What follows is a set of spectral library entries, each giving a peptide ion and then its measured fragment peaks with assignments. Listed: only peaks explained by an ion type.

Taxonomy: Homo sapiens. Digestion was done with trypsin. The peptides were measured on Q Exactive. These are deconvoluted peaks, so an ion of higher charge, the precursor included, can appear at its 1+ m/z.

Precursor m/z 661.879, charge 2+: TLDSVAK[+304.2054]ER
(112.088, 2%) <imm. R-NH3>
(175.120, 8%) <y1>
(187.145, 16%) <a2>
(215.140, 4%) <b2>
(304.164, 1%) <y2>
(305.213, 3%) <cleaved tag>
(330.167, 2%) <b3>
(399.189, 2%) <b4-H2O>
(652.880, 2%) <p-H2O++>
(653.372, 2%) <p-NH3++>
(736.461, 2%) <y3>
(807.500, 7%) <y4>
(906.566, 2%) <y5>
(993.601, 20%) <y6>
(1091.598, 2%) <y7-NH3>
(1108.628, 15%) <y7>
(1221.710, 3%) <y8>
(1322.761, 100%) <p>
How sure: very strong, 99%